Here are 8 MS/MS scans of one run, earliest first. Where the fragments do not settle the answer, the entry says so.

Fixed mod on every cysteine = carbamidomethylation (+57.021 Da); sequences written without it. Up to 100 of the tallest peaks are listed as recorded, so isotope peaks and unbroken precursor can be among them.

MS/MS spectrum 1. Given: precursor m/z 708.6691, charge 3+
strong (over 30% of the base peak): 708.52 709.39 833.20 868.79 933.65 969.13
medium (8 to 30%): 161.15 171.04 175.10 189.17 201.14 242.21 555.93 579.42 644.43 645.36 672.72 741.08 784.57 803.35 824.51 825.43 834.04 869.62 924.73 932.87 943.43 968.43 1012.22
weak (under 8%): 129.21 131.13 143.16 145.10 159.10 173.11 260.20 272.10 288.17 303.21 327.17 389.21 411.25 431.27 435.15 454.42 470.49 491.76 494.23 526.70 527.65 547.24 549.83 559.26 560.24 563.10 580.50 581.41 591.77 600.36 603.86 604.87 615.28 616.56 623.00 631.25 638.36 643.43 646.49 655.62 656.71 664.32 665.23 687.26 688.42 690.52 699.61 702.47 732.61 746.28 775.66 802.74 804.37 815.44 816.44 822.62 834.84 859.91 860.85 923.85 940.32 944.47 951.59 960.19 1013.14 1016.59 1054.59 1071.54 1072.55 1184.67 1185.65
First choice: no peptide assigned

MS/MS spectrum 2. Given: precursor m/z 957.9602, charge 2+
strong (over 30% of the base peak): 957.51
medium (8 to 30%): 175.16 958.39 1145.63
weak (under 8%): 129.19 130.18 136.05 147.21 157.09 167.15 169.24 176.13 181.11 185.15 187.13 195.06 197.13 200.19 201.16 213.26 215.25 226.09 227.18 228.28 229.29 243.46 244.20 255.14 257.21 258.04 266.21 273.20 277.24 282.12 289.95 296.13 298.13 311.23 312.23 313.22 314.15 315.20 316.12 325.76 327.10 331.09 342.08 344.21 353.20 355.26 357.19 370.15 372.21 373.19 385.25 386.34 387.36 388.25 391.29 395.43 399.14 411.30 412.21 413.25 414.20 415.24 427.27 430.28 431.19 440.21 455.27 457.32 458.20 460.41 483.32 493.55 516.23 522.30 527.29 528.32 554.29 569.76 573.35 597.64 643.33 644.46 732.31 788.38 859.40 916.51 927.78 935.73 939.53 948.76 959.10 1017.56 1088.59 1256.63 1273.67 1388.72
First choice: NQ[Deamidated]SPVDQGATGASQGLLDR
Chance of being right: 0.50
Other contenders: N[Deamidated]QSPVDQGATGASQGLLDR (prob. 0.50)
Species: Homo sapiens
Matched peaks (top candidate): y1-H2O = 157.09, y1 = 175.16, b2-H2O = 226.09, b2-NH3 = 227.18, b2 = 244.20, b3-NH3 = 314.15, b3 = 331.09, y3-H2O = 385.25, y4 = 516.23, b5 = 527.29, y5 = 573.35, y7 = 788.38, y8 = 859.40, y9 = 916.51, y10 = 1017.56, y11 = 1088.59, y12 = 1145.63, y13 = 1273.67, y14 = 1388.72

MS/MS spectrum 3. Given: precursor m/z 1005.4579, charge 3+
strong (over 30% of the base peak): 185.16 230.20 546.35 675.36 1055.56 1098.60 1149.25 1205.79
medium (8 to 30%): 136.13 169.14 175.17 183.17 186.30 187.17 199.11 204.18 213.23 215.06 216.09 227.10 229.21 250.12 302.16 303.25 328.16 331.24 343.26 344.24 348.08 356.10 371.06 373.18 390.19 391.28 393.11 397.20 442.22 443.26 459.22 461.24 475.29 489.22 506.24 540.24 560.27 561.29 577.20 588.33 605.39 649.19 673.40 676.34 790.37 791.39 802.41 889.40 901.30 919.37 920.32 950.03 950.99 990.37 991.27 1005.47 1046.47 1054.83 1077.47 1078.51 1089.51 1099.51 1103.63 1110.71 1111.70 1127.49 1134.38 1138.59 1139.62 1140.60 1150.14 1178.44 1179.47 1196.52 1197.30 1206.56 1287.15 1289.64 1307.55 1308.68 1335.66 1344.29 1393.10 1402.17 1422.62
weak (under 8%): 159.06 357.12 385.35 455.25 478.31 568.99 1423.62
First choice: VLDNYLTSPLPEEVDETSAEDEGVSQR with a sodium ion in place of a proton (+21.982 Da); the site is not settled
Chance of being right: 0.90
Species: Homo sapiens
Matched peaks: Imm-Y = 136.13, y1 = 175.17, a2 = 185.16, b2 = 213.23, y2 = 303.25, b3 = 328.16, y3-NH3 = 373.18, y3 = 390.19, b4 = 442.22, y4 = 489.22, y5 = 546.35, y6 = 675.36, y6 isotope = 676.34, y7 = 790.37, y7 isotope = 791.39, b7-NH3 = 802.41, b8-NH3 = 889.40, y16^2+ or y8-H2O = 901.30, y8 = 919.37, y8 isotope = 920.32, y17^2+ = 950.03, y9 = 990.37, y9 isotope = 991.27, y10 = 1077.47, y10 isotope = 1078.51, y20^2+ = 1098.60, y21^2+ = 1149.25, y11 = 1178.44, y11 isotope = 1179.47, y22^2+ = 1205.79, y23^2+ = 1287.15, y12 = 1307.55, y12 isotope = 1308.68, y24^2+ = 1344.29

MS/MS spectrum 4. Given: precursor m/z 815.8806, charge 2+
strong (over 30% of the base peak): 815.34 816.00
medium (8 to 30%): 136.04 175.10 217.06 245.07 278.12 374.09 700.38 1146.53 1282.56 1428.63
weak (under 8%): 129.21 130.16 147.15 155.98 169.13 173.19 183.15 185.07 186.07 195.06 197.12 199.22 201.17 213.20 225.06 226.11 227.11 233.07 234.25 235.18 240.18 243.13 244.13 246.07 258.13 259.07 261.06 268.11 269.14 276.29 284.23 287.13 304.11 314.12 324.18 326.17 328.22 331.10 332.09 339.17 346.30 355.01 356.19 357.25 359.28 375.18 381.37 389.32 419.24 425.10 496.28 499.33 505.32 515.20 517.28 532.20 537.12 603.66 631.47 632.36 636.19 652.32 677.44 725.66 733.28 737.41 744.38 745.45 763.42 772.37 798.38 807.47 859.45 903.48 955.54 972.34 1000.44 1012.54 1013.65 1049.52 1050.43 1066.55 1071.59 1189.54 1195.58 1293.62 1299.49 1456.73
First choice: YNFPVEVEVPMER + a sodium ion in place of a proton (+21.982 Da) (site open)
Chance of being right: 0.90
Species: Homo sapiens
Matched peaks: y1 = 175.10, b2-NH3 = 261.06, b2 = 278.12, y2-NH3 = 287.13, y2 = 304.11, b3 = 425.10, b4-NH3 = 505.32, y4-NH3 = 515.20, y4 = 532.20, y5 = 631.47, y11^2+ = 677.44, b6 = 772.37, y7 = 859.45, b8 = 1000.44, b12 = 1456.73

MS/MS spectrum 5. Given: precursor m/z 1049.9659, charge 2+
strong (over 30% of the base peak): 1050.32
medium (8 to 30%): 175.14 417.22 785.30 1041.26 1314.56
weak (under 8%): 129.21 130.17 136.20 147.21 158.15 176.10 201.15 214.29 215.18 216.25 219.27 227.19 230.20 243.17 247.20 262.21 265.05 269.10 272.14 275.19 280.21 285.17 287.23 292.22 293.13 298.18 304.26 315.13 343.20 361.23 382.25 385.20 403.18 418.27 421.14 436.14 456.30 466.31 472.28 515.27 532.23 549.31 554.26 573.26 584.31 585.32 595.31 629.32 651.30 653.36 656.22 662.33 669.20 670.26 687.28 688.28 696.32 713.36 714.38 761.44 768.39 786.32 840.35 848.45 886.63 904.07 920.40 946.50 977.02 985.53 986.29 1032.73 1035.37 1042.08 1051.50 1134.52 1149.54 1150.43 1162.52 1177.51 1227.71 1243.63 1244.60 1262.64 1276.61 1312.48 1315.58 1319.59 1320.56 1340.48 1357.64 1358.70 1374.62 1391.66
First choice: unassigned

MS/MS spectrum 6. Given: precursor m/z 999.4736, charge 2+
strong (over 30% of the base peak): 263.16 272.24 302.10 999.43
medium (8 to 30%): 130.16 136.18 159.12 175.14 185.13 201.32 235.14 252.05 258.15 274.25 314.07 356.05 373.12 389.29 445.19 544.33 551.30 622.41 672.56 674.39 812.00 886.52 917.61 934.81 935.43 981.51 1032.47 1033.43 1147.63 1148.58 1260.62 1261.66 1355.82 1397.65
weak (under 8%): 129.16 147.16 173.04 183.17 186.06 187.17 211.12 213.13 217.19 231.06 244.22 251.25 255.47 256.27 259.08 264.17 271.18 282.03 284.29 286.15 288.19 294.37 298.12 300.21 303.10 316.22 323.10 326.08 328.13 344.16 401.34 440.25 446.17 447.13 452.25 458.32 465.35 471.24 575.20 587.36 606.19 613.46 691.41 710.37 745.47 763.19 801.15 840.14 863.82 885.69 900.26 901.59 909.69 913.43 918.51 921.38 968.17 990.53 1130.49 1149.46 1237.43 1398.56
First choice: DWALNHLDDNEVWITR isolated at M+1
Chance of being right: 0.65
Other contenders: DWALN[Deamidated]HLDDNEVWITR (prob. 0.20)
Species: Homo sapiens
Matched peaks (top candidate): Imm-W = 159.12, y1 = 175.14, y2-H2O = 258.15, a2 = 274.25, b2 = 302.10, b3 = 373.12, y3 = 389.29, a4 = 458.32, y4 = 575.20, y5 = 674.39, y7 = 917.61, y7 isotope = 918.51, y8 = 1032.47, y8 isotope = 1033.43, y9-NH3 = 1130.49, y9 = 1147.63, y9 isotope = 1148.58, y10 = 1260.62, y10 isotope = 1261.66, y11 = 1397.65, y11 isotope = 1398.56

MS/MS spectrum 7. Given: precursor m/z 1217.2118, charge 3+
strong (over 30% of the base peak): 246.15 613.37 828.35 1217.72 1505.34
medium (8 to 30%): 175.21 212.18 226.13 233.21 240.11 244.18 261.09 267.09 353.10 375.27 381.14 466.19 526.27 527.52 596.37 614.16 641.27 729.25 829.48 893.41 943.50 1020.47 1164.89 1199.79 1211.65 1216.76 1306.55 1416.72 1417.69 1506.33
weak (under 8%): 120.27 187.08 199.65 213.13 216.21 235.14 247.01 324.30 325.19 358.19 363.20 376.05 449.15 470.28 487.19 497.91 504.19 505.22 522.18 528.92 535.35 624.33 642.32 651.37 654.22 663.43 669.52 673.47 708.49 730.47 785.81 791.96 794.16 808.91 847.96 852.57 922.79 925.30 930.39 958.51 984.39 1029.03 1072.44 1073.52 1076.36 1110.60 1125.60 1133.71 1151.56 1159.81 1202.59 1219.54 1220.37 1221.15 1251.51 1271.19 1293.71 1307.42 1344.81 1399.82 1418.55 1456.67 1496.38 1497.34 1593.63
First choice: unassigned

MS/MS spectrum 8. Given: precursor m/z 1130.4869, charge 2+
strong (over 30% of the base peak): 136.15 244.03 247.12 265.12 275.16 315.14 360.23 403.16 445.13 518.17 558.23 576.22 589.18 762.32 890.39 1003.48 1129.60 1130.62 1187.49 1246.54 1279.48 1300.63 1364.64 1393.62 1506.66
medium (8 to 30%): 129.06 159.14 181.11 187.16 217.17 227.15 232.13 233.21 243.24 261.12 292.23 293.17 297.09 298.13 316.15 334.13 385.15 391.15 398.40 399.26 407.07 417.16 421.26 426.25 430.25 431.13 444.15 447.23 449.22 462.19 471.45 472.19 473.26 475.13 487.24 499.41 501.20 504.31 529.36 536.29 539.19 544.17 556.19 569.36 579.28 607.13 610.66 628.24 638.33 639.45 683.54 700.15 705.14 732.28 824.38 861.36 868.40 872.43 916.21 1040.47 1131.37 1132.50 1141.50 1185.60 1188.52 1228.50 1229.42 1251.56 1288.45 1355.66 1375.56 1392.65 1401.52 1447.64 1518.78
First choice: EYQDAFLFNELKGETMDTS + a sodium ion in place of a proton (+21.982 Da) (site open)
Chance of being right: 0.90
Species: Homo sapiens
Matched peaks: Imm-Y = 136.15, a2 = 265.12, b2-H2O = 275.16, b2 = 293.17, b3-H2O = 403.16, b3 = 421.26, y4 = 475.13, b4-H2O = 518.17, b4 = 536.29, y5-H2O or y10-H2O^2+ = 558.23, y5 = 576.22, a5 = 579.28, b5-H2O = 589.18, b5 = 607.13, y6 = 705.14, y7 = 762.32, y8 = 890.39, y9 = 1003.48, y10 = 1132.50, y11-H2O = 1228.50, y11-H2O isotope = 1229.42, y11 = 1246.54, y12-H2O = 1375.56, y12 = 1393.62, y13 = 1506.66

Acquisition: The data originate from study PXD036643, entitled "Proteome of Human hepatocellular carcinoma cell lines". This one is from Homo sapiens. Sample conditions: run type: fraction series; strain: HCCLM3; material: cultured cells; health: hepatocellular carcinoma; medium: DMEM with 10% fetal bovine serum; extract: whole-cell lysate tryptic peptides, high-pH reversed-phase fractionated; fraction: 3. The digesting enzyme was trypsin. The measurements used Q Exactive HF as the mass spectrometer and HCD for fragmentation. Fragment masses are of low resolution, good to about 0.5 m/z.